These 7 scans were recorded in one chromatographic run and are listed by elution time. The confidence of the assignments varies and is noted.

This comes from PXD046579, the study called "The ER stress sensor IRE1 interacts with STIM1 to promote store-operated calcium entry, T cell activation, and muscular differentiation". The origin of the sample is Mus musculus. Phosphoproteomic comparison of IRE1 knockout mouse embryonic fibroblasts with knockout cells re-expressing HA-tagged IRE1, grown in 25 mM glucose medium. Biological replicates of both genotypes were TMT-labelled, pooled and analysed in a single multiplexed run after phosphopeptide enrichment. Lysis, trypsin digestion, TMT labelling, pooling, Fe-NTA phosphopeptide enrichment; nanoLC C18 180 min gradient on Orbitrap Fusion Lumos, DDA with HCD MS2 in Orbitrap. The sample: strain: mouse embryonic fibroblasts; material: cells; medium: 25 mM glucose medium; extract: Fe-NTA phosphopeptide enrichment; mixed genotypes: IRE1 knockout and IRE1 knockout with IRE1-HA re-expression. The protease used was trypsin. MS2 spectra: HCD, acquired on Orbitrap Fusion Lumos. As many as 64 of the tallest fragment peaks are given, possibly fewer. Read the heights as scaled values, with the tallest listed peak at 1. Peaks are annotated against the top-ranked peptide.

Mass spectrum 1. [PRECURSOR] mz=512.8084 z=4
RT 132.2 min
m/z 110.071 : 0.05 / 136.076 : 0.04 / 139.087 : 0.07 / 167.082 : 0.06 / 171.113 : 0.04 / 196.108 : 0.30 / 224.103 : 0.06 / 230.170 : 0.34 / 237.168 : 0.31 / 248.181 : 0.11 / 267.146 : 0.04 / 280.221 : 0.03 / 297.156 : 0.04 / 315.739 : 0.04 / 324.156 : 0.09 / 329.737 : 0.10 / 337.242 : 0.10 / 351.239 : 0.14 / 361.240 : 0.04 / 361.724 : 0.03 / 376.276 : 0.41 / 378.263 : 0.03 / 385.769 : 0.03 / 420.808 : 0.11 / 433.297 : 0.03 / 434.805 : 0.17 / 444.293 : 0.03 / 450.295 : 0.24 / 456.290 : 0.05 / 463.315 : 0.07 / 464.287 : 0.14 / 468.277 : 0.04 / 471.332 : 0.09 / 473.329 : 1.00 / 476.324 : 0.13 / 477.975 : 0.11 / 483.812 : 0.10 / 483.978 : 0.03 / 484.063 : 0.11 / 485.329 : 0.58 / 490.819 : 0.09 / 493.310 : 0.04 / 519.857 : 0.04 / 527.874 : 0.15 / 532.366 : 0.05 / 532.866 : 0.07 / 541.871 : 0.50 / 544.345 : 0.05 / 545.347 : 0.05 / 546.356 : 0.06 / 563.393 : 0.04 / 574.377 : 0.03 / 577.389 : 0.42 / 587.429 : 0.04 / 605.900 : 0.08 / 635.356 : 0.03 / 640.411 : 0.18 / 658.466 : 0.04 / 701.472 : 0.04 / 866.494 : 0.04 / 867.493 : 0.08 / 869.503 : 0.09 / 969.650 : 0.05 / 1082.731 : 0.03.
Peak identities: 376.28 = y1; 473.33 = y2; 237.17 = y2^2+; 574.38 = y3; 587.43 = b1; 658.47 = b2; 329.74 = b2^2+; 378.26 = b3^2+; 434.81 = b4^2+; 969.65 = b5; 485.33 = b5^2+; 1082.73 = b6; 541.87 = b6^2+; 577.39 = b7^2+; 605.90 = b8^2+; 476.32 = b5-H2O^2+; 532.87 = b6-H2O^2+; 640.41 = b9-H3PO4^2+; 230.17 = intact tag
Top candidate: (tmt)-K(tmt)APLTLAGS(ph)PTPK(tmt)
Confidence: 99%
Monoisotopic mass: 2047.2051 Da
Order not shown by the fragments: S9-P10

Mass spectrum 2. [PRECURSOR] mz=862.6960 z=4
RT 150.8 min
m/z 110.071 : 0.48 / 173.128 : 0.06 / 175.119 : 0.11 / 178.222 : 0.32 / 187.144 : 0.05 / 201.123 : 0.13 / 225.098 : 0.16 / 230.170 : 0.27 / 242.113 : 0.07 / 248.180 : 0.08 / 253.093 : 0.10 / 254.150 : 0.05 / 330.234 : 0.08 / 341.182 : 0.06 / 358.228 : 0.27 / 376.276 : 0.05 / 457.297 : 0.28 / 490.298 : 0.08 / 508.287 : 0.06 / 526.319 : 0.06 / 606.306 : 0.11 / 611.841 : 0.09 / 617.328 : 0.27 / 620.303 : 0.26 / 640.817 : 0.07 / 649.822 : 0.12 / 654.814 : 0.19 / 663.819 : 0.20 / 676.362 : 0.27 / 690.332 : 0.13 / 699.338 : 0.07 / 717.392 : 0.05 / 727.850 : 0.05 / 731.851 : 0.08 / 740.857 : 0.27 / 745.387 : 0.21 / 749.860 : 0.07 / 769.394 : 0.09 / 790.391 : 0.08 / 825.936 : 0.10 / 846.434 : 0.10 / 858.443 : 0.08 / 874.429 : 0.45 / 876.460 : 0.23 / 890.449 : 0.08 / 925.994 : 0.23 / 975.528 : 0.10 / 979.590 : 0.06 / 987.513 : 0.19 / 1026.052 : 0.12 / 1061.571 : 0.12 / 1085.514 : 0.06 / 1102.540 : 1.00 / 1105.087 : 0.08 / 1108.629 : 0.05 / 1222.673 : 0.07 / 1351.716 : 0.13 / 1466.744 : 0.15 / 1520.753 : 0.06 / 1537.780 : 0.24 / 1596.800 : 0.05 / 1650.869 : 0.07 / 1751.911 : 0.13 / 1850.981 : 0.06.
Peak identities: 175.12 = y1; 508.29 = y4; 979.59 = y6; 490.30 = y6^2+; 1108.63 = y7; 1222.67 = y8; 611.84 = y8^2+; 1351.72 = y9; 676.36 = y9^2+; 1466.74 = y10; 1537.78 = y11; 769.39 = y11^2+; 1650.87 = y12; 825.94 = y12^2+; 1751.91 = y13; 876.46 = y13^2+; 1850.98 = y14; 925.99 = y14^2+; 975.53 = y15^2+; 1026.05 = y16^2+; 1061.57 = y17^2+; 1105.09 = y18^2+; 358.23 = b1; 457.30 = b2; 617.33 = b3; 745.39 = b4; 874.43 = b5; 987.51 = b6; 1102.54 = b7; 620.30 = b8^2+; 663.82 = b9^2+; 699.34 = b10^2+; 749.86 = b11^2+; 1520.75 = y11-NH3; 1085.51 = b7-NH3; 654.81 = b9-H2O^2+; 690.33 = b10-H2O^2+; 740.86 = b11-H2O^2+; 790.39 = b12-H2O^2+; 890.45 = b14-H2O^2+; 330.23 = a1; 717.39 = a4; 846.43 = a5; 858.44 = precursor-NH3^4+; 173.13 = int(TV-CO); 201.12 = int(TV); 225.10 = int(HS); 253.09 = int(DH); 110.07 = imm. H; 230.17 = intact tag
Top candidate: (tmt)-QVC(cam)QELDHSATVVTIADENENK(tmt)FVSR
Confidence: 99%
Monoisotopic mass: 3446.7506 Da
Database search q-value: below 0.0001
Order not shown by the fragments: N21-K22, F23-S25

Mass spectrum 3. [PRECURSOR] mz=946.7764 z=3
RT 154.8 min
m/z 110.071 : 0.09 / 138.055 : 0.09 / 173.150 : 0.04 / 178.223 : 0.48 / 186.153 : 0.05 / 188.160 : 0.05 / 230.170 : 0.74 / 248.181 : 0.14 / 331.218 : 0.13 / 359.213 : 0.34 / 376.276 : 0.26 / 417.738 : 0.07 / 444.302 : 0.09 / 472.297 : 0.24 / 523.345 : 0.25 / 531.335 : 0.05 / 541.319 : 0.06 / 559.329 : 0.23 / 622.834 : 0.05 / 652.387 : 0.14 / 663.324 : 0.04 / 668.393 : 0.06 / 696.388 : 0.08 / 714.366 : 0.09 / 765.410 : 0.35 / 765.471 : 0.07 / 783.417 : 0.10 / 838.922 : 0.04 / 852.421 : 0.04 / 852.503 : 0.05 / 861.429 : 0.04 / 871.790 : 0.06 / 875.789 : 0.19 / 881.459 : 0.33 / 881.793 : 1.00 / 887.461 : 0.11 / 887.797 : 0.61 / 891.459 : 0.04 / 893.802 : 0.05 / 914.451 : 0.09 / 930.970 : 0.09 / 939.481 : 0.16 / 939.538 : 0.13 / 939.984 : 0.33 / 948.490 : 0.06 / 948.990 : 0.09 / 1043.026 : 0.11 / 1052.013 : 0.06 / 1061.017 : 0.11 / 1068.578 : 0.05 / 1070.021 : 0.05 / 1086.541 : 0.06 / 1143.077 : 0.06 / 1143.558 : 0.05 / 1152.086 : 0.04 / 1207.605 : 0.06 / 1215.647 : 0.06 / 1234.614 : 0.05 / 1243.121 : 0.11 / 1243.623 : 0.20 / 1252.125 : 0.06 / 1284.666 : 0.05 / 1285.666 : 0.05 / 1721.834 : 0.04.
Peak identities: 376.28 = y1; 523.35 = y2; 652.39 = y3; 765.47 = y4; 852.50 = y5; 939.54 = y6; 1068.58 = y7; 1215.65 = y8; 359.21 = b1; 472.30 = b2; 559.33 = b3; 696.39 = b4; 1284.67 = y9-H3PO4; 939.48 = y14-H3PO4^2+; 541.32 = b3-H2O; 765.41 = b5-H3PO4; 622.83 = b9-H3PO4^2+; 331.22 = a1; 444.30 = a2; 531.34 = a3; 668.39 = a4; 110.07 = imm. H; 230.17 = intact tag; 939.98 = y14-H3PO4^2+ isotope; 1285.67 = y9-H3PO4 isotope
Top candidate: (tmt)-ELSHS(ph)PPRENS(ph)FESSLEFK(tmt)
Confidence: 99%
Monoisotopic mass: 2837.3080 Da
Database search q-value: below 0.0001
Order not shown by the fragments: S5-S11

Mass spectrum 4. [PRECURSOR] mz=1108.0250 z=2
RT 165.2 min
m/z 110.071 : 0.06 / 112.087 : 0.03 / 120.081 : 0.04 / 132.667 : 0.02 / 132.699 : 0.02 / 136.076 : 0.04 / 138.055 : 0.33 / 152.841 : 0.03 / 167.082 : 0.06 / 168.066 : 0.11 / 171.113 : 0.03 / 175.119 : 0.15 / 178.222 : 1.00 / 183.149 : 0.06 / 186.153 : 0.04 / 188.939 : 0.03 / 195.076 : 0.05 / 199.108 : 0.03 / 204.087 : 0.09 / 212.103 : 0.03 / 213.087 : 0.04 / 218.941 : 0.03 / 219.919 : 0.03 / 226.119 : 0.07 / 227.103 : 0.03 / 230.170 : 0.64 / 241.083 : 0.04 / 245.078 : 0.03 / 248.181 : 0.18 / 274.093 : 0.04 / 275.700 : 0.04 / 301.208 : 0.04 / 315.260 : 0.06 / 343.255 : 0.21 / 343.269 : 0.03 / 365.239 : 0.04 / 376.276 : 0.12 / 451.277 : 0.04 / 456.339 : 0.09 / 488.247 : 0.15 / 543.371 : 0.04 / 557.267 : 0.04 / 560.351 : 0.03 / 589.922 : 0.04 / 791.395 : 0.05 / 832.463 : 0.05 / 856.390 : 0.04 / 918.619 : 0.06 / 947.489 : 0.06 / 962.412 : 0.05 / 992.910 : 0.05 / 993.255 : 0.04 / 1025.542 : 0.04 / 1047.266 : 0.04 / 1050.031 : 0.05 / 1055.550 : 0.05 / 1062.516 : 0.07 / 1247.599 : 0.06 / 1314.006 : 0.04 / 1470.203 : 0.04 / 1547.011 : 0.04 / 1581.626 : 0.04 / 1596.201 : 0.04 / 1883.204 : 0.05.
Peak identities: 175.12 = y1; 488.25 = y4; 343.26 = b1; 456.34 = b2; 543.37 = b3; 832.46 = b6; 947.49 = b7; 1062.52 = b8; 1247.60 = b10; 557.27 = y5-H3PO4; 1055.55 = y10-H3PO4; 315.26 = a1; 112.09 = imm. R-NH3; 230.17 = intact tag
Top candidate: (tmt)-LLSSSDDDANILSS(ph)PTDR
Confidence: 95%
Monoisotopic mass: 2214.0256 Da
Order not shown by the fragments: S4-D6, A9-N10, I11-S14, P15-D17

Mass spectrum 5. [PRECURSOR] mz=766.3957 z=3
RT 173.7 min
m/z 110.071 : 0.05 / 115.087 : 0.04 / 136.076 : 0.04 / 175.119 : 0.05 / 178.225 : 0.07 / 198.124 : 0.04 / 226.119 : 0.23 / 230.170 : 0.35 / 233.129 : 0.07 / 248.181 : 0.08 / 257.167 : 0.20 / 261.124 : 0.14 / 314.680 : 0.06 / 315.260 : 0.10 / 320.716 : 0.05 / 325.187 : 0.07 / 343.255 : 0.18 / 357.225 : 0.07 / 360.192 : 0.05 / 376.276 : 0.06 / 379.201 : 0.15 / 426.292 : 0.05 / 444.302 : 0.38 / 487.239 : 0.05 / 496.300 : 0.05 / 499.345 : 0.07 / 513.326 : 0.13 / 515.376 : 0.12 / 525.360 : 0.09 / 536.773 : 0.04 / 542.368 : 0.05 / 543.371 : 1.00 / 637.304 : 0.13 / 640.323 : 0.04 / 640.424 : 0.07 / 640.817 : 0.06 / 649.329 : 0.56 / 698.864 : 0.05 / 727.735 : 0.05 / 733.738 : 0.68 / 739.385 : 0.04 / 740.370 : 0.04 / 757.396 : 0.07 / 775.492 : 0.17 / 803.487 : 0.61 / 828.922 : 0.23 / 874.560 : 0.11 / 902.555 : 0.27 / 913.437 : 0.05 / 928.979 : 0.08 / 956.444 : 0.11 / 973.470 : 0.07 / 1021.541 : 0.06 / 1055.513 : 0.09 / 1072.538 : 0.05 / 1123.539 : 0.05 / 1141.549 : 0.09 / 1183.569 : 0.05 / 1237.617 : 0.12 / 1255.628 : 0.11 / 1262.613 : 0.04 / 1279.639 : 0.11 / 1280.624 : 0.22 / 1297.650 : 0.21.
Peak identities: 175.12 = y1; 343.26 = b1; 444.30 = b2; 543.37 = b3; 640.42 = b4; 803.49 = b5; 902.56 = b6; 357.23 = y3-H3PO4; 513.33 = y4-H3PO4; 257.17 = y4-H3PO4^2+; 314.68 = y5-H3PO4^2+; 757.40 = y6-H3PO4; 379.20 = y6-H3PO4^2+; 973.47 = y8-H3PO4; 487.24 = y8-H3PO4^2+; 1072.54 = y9-H3PO4; 536.77 = y9-H3PO4^2+; 1297.65 = y11-H3PO4; 649.33 = y11-H3PO4^2+; 698.86 = y12-H3PO4^2+; 828.92 = y14-H3PO4^2+; 928.98 = y16-H3PO4^2+; 426.29 = b2-H2O; 525.36 = b3-H2O; 315.26 = a1; 515.38 = a3; 775.49 = a5; 874.56 = a6; 733.74 = precursor-H3PO4^3+; 198.12 = int(PQ-CO); 226.12 = int(PQ); 233.13 = int(PY-CO); 261.12 = int(PY); 325.19 = int(VPQ); 360.19 = int(VPY); 136.08 = imm. Y; 230.17 = intact tag
Top candidate: (tmt)-LTVPYVPQVTDEDRLS(ph)R
Confidence: 99%
Monoisotopic mass: 2296.1667 Da
Order not shown by the fragments: P7-S16

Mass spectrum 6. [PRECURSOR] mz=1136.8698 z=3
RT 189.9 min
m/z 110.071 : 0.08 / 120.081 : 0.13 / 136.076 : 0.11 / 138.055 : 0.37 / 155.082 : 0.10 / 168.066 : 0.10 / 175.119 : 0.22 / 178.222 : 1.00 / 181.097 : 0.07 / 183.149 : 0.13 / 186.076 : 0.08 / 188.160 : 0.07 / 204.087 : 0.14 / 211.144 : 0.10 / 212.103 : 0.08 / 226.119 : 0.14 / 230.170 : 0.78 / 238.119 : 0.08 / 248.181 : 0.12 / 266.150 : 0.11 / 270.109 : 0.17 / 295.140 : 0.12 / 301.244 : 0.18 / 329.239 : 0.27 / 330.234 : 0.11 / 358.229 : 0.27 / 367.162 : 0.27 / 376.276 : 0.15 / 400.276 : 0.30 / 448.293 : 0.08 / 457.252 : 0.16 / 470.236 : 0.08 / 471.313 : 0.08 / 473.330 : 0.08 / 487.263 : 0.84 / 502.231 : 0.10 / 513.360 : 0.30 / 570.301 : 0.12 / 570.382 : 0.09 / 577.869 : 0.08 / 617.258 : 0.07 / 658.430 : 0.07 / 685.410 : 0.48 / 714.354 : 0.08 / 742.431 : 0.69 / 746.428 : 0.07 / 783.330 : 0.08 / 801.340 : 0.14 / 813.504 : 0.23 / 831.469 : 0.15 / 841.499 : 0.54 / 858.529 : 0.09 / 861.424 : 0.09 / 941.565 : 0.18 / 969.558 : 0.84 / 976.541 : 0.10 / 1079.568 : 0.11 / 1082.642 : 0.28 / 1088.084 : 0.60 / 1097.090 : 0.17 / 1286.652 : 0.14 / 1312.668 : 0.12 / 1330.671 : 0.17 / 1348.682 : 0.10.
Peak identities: 175.12 = y1; 487.26 = y5; 329.24 = b1; 400.28 = b2; 513.36 = b3; 570.38 = b4; 685.41 = b5; 742.43 = b6; 841.50 = b7; 969.56 = b8; 1082.64 = b9; 470.24 = y5-NH3; 570.30 = y6-H3PO4; 1330.67 = y14-H3PO4; 301.24 = a1; 813.50 = a7; 941.57 = a8; 155.08 = int(PG); 183.15 = int(LP-CO); 211.14 = int(LP); 212.10 = int(PGG); 270.11 = int(PGD); 367.16 = int(PPGD); 617.26 = int(PPGDYS); 120.08 = imm. F; 136.08 = imm. Y; 230.17 = intact tag
Top candidate: (tmt)-VALGDGVQLPPGDYSTT(ph)PGGTLFSTT(ph)PGGTR
Confidence: 25%
Alternative assignments: (tmt)-VALGDGVQLPPGDY(ph)STTPGGTLFSTT(ph)PGGTR - 15%; (tmt)-VALGDGVQLPPGDYS(ph)TTPGGTLFSTT(ph)PGGTR - 10%; (tmt)-VALGDGVQLPPGDYST(ph)TPGGTLFSTT(ph)PGGTR - 5%

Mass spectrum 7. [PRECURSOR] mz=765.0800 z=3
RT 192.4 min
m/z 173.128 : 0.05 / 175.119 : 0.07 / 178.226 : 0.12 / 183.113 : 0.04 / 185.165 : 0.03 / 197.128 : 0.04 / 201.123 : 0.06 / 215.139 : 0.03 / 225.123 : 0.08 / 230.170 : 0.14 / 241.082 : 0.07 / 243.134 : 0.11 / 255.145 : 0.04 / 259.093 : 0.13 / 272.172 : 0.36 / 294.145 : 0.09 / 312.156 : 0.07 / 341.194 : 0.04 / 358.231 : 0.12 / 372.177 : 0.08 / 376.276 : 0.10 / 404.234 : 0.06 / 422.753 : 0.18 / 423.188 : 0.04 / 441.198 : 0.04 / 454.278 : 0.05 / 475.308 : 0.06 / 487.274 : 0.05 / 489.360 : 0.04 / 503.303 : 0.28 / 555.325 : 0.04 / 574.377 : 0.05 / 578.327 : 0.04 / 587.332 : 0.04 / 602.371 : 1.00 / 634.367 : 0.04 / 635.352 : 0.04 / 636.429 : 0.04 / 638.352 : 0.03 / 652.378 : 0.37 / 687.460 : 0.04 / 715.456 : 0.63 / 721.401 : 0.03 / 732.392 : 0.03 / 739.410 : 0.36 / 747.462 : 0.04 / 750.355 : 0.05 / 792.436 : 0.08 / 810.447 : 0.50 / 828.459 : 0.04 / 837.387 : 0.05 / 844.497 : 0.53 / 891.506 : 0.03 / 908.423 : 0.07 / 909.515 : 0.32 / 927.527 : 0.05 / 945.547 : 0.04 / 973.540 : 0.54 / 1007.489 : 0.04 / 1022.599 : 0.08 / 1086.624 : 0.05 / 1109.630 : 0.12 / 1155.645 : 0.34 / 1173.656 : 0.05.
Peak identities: 175.12 = y1; 272.17 = y2; 750.36 = y6; 837.39 = y7; 908.42 = y8; 1007.49 = y9; 404.23 = b2; 503.30 = b3; 602.37 = b4; 715.46 = b5; 844.50 = b6; 973.54 = b7; 1086.62 = b8; 1173.66 = b9; 255.15 = y2-NH3; 341.19 = y3-H3PO4; 454.28 = y4-H3PO4; 555.33 = y5-H3PO4; 652.38 = y6-H3PO4; 739.41 = y7-H3PO4; 810.45 = y8-H3PO4; 909.52 = y9-H3PO4; 1022.60 = y10-H3PO4; 1109.63 = y11-H3PO4; 1155.65 = b9-H2O; 475.31 = a3; 574.38 = a4; 687.46 = a5; 945.55 = a7; 173.13 = int(LS-CO); 183.11 = int(LS-H2O); 197.13 = int(TL-H2O); 201.12 = int(LS); 215.14 = int(TL); 225.12 = int(IE-H2O); 241.08 = int(EE-H2O); 243.13 = int(IE); 259.09 = int(EE); 372.18 = int(IEE); 230.17 = intact tag
Top candidate: (tmt)-SSVVIEELSLVASPTLS(ph)PR
Confidence: 99%
Monoisotopic mass: 2292.2181 Da
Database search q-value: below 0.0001
Order not shown by the fragments: S1-S2, P14-S17